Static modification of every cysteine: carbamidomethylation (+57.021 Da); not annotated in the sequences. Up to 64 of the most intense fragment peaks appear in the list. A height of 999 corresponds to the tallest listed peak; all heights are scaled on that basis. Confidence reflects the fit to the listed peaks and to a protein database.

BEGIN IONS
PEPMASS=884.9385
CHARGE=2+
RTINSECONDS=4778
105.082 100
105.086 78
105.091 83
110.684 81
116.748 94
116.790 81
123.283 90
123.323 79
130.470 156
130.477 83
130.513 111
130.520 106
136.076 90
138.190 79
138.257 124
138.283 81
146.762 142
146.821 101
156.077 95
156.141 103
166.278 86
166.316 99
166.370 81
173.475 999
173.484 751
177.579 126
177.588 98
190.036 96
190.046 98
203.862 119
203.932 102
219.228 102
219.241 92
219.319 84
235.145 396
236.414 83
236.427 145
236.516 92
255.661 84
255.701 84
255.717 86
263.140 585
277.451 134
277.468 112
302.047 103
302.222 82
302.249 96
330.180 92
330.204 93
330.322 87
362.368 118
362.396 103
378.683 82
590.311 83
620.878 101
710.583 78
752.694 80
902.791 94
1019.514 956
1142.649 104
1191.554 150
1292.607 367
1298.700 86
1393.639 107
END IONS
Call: VYLTTGDPSDIESLMK - 90%
Mods: none; Elemental formula: C77H125N17O28S; Precursor mass error: +1.3 ppm; Bonds covered: 5 of 15; Source protein: Chemotaxis protein MotA (motA-3, Q728J5); Protein positions: 132-147; Neutral mass: 1767.862 Da; Residues the ladder does not order: V1-Y2, G6-D7, P8-K16
Fragment annotation:
ion	m/z
imm. Y	136.076
a2	235.145
b2	263.140
y9	1019.514
y11	1191.554
y12	1292.607
y13	1393.639

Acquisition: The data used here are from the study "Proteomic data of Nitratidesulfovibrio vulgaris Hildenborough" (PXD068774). Organism: Nitratidesulfovibrio vulgaris str. Hildenborough. Recorded for this sample: strain: Hildenborough DSM 644; material: whole cell pellet; treatment: no sulfamethoxazole; dose: 0 µM; medium: hydrogen, acetate, sulfate; time: day 31, late stationary phase; extract: tryptic digest of crude extract. Peptides were produced with trypsin as the protease. Acquisition: HCD on Orbitrap Fusion.